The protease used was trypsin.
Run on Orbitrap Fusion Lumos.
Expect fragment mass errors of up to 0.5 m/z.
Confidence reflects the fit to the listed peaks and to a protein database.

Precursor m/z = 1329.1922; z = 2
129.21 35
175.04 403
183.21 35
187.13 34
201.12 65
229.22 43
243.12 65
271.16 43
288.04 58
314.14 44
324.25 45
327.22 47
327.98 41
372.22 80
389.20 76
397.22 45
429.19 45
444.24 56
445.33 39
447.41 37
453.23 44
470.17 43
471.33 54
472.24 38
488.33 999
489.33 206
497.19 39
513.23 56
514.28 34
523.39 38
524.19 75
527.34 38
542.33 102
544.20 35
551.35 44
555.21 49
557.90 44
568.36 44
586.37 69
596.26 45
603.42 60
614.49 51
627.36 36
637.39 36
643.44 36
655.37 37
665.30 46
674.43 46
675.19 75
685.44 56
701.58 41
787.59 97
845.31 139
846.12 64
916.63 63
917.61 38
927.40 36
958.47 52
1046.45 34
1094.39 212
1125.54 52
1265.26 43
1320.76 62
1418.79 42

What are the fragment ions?
175.04 -> y1 +R, 288.04 -> y2 +I, 389.20 -> y3 +T, 488.33 -> y4 +V, 603.42 -> y5 +D, 674.43 -> y6 +A, 787.59 -> y7 +I, 916.63 -> y8 +E, 1418.79 -> y12, 845.31 -> y14++ +RN, 1094.39 -> y19++, 229.22 -> b2 +EV, 542.33 -> b5 +LEA, 655.37 -> b6 +L, 1125.54 -> b10, 271.16 -> y2-NH3, 372.22 -> y3-NH3, 586.37 -> y5-NH3, 324.25 -> b3-H2O, 453.23 -> b4-H2O, 524.19 -> b5-H2O, 637.39 -> b6-H2O, 201.12 -> a2, 314.14 -> a3, 627.36 -> a6, 489.33 -> y4 M+1, 917.61 -> y8 M+1

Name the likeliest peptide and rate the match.
1. EVLEALANERNPLYEEIADVTIR (0.99)